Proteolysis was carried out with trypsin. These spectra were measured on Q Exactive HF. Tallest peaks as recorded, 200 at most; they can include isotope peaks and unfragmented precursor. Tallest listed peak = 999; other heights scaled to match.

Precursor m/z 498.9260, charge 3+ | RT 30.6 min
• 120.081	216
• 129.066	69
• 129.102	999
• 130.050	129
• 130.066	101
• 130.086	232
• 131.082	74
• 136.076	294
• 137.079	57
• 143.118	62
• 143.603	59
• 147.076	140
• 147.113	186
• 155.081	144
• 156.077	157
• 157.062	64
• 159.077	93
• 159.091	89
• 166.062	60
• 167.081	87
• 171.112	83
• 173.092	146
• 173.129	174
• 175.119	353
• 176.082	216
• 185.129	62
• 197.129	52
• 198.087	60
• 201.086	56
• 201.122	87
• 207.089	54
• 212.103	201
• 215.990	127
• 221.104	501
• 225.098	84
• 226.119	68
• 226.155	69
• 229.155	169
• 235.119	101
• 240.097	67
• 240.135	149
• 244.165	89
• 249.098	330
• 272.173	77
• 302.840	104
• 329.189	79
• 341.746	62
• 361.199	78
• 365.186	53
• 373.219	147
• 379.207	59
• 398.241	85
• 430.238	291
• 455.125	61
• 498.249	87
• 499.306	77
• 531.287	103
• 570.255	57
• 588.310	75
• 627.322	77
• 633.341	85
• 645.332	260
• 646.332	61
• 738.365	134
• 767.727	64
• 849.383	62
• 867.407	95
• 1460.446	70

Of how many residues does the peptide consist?
Length: 15 residues.

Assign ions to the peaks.
175.119 → y(1)
361.199 → b(7)^2
373.219 → y(3)
379.207 → b(3)
430.238 → y(4)
531.287 → y(5)
588.310 → y(6)
627.322 → y(13)^2
633.341 → b(6)-NH3
645.332 → y(7)
646.332 → y(7) iso1

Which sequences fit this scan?
QIHSIAAEGGTGPTR, probability 99%